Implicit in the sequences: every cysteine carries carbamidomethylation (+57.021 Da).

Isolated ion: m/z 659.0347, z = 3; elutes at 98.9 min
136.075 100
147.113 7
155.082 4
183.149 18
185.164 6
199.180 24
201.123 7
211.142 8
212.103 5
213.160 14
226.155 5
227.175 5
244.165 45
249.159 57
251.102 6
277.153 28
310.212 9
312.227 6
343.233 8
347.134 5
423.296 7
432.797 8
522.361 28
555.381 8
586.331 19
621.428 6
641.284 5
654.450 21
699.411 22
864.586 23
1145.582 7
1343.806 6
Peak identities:
y1 +K: 147.11
y2 +P: 244.17
y3 +V: 343.23
y5 +LV: 555.38
y6 +V: 654.45
y8 +PL: 864.59
y8++: 432.80
b2 +YL: 277.15
b5 +YSN: 641.28
y2-H2O: 226.16
a2: 249.16
int PL-CO: 183.15
int LV-CO: 185.16
int PL: 211.14
int NP: 212.10
int LV: 213.16
int YS: 251.10
int PLV: 310.21
int VLV: 312.23
int PLVL: 423.30
int PLVLV: 522.36
int PLVLVV: 621.43
imm Y: 136.08
Peptide: YLYSNPTASNPLVLVVPK (very likely, 90%)
PTMs: none
Molecular formula: C93H147N21O26
Precursor error: -0.2 ppm
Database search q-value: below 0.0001
Precursor neutral mass: 1974.082 Da
Residues the ladder does not order: Y1-L2, Y3-N5, P6-N10, P11-L12, L14-V15

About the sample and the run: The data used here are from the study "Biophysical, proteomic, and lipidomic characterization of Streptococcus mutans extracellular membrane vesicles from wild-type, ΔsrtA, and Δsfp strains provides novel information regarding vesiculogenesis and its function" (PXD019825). Sample organism: Streptococcus mutans serotype C. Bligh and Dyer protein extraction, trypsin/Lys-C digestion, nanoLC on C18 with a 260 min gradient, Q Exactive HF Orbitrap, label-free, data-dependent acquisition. Experimental condition: material: cytoplasmic membrane; medium: Terleckyj defined medium; genotype: sfp deletion. Digestion: trypsin. What were the spectra measured on? Q Exactive HF.